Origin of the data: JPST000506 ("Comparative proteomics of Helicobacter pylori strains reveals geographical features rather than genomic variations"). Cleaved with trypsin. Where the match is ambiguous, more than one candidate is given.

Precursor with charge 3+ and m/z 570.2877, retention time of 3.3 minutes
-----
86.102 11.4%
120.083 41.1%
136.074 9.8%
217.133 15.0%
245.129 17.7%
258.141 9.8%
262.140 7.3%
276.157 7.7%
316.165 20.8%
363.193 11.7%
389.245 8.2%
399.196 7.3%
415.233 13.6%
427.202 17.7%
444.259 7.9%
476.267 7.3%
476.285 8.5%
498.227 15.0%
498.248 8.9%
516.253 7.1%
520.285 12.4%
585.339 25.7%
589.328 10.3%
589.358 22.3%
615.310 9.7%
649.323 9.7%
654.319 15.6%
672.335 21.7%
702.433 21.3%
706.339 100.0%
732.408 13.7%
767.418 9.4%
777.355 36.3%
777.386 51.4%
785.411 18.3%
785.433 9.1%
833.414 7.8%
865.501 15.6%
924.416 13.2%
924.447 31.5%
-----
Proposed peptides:
1. EAPFAVGLFAGEMLEK - almost certain, 99%
Modifications: none; Error: -7.6 ppm; Cleavages seen: 10 of 15; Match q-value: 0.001
Assigned peaks: 706.339 y6, 777.386 y7, 120.083 imm F, 924.447 y8, 585.339 int(PFAVGL), 672.335 b7, 316.165 y5-H2O^2+, 785.411 b8, 245.129 int(PF), 427.202 b4-H2O, 654.319 b7-H2O, 217.133 int(PF-CO), 498.227 b5-H2O, 415.233 int(PFAV), 520.285 y4, 258.141 y2-H2O, 615.310 b6, 649.323 y5, 767.418 b8-H2O, 389.245 y3, 276.157 y2, 516.253 b5